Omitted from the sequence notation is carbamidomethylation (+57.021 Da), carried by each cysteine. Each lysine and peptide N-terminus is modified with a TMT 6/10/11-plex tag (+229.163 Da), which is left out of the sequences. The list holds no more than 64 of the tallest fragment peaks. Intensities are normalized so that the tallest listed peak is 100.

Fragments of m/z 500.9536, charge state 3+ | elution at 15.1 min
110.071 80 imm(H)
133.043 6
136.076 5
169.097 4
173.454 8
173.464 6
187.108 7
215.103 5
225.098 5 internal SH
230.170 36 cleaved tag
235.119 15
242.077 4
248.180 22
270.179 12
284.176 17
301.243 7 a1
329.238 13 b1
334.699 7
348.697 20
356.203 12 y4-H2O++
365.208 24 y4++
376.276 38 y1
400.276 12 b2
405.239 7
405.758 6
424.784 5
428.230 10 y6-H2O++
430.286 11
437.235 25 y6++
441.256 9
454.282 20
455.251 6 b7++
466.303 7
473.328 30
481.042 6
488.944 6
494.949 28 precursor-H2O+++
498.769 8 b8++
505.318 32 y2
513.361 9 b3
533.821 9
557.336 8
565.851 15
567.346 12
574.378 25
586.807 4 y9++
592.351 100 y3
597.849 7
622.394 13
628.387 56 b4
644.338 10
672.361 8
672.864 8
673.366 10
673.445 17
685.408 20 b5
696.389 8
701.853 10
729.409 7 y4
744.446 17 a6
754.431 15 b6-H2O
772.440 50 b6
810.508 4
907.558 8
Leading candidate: VALN(deam)GSHSEK
P(correct): 99%
Modifications: deamidation on N4; Formula: C59[13C]8H111N15[15N]2O21; Bond coverage: 9 of 9

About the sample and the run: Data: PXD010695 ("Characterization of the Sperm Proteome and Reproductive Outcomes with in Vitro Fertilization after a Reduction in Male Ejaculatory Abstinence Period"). In terms of species, the sample is from Homo sapiens. Sample details: material: sperm from semen; clinical group: normal. The proteins had been digested by trypsin. Mass spectrometer: Orbitrap Fusion. Fragmentation method: HCD.